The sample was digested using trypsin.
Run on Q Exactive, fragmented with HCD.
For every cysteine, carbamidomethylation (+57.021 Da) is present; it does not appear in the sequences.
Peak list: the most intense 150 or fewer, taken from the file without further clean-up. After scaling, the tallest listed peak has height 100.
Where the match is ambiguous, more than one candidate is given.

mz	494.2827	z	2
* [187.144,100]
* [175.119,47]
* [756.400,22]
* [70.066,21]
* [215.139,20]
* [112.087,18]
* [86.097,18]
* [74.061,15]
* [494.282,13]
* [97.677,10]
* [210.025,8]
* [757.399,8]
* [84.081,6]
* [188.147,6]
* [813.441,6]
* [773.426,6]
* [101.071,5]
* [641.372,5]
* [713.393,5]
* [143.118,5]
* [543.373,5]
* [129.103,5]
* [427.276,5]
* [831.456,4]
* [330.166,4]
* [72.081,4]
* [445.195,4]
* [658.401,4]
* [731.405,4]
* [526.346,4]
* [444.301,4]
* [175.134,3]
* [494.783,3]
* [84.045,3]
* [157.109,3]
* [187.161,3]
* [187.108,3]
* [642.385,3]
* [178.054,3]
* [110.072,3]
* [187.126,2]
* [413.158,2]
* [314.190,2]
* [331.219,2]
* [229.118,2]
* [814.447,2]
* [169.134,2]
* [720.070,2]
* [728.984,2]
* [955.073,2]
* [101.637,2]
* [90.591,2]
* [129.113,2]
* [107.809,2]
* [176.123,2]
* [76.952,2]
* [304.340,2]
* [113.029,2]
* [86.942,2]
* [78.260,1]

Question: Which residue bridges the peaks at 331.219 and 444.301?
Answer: Subtraction gives 113.082, which matches the residue mass of leucine or isoleucine (L/I) (113.084).

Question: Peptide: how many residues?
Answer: 8 residues.

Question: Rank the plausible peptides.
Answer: TLDDVLRR
How sure: confident

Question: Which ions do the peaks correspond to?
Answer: [(72.081, "immonium V"), (74.061, "a1"), (86.097, "immonium L/I"), (112.087, "immonium R-NH3"), (129.113, "immonium R"), (157.109, "y1-H2O"), (175.119, "y1"), (176.123, "y1 isotope"), (187.144, "a2"), (188.147, "a2 isotope"), (215.139, "b2"), (229.118, "LD internal"), (314.190, "y2-NH3"), (330.166, "b3"), (331.219, "y2"), (427.276, "y3-NH3"), (444.301, "y3"), (445.195, "b4"), (494.282, "precursor++"), (494.783, "precursor++ isotope"), (526.346, "y4-NH3"), (543.373, "y4"), (641.372, "y5-NH3"), (658.401, "y5"), (756.400, "y6-NH3"), (757.399, "y6-NH3 isotope"), (773.426, "y6"), (813.441, "b7"), (814.447, "b7 isotope")]

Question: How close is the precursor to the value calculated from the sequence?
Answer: Theoretical m/z 494.2827; mass error 0.0 ppm.

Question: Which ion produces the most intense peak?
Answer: m/z 187.144 = a2; the first 2 residues (TL), charge 1+, minus CO.